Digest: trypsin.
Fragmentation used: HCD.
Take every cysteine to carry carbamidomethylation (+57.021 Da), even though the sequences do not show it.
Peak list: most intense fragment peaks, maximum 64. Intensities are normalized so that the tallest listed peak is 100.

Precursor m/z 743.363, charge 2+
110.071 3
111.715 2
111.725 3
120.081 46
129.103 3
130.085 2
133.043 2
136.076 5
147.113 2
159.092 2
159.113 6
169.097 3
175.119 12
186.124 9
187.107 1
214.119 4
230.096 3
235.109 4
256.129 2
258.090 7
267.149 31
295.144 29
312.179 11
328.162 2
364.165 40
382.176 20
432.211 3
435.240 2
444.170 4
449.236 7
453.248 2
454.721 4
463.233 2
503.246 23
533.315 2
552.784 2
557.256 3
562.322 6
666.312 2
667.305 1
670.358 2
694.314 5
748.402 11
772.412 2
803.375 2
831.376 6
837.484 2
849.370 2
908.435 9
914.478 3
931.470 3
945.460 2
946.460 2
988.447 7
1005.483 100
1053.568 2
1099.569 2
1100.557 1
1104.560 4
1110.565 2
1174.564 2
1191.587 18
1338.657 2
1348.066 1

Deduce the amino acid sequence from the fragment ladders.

A neutral mass of 1484.711 Da follows from the precursor at m/z 743.363 with charge 2+.

From a start of water plus a proton (19.018), the y ions read from the C-terminal end:
y1 175.119: +156.101 = R
y2 312.179: +137.060 = H
y3 449.236: +137.057 = H
y4 562.322: +113.086 = L/I
y5 748.402: +186.080 = W
y6 908.435: +160.033 = C(+57.02)
y7 1005.483: +97.048 = P
y8 1104.560: +99.077 = V
y9 1191.587: +87.027 = S
y10 1338.657: +147.070 = F
Gap between the last y ion and the whole peptide (MH+): 147.06 = F

b series, read from the N-terminus, starting from a proton (1.007):
b2 295.144: +294.137 = possibly F + F
b3 382.176: +87.032 = S
b 1174.564: +792.388 = unidentified residues
Gap between the last b ion and the whole peptide (MH+, less water): 293.14 = a gap that could be H + R

matched_peptide = FFSVPCWLHHR; calculated_mass = 1484.714 Da. Telling L from I takes more than these masses.

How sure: 0.99
Peak assignments: 175.119 = y1 | 312.179 = y2 | 449.236 = y3 | 562.322 = y4 | 748.402 = y5 | 908.435 = y6 | 454.721 = y6++ | 1005.483 = y7 | 503.246 = y7++ | 1104.560 = y8 | 552.784 = y8++ | 1191.587 = y9 | 1338.657 = y10 | 295.144 = b2 | 382.176 = b3 | 1174.564 = b9 | 432.211 = y3-NH3 | 988.447 = y7-NH3 | 364.165 = b3-H2O | 463.233 = b4-H2O | 267.149 = a2 | 159.113 = int SV-CO | 169.097 = int SV-H2O | 187.107 = int SV | 230.096 = int PC-CO | 235.109 = int FS | 258.090 = int PC | 444.170 = int PCW | 557.256 = int PCWL | 694.314 = int PCWLH | 831.376 = int PCWLHH | 110.071 = imm. H | 120.081 = imm. F | 133.043 = imm. C(cam) | 159.092 = imm. W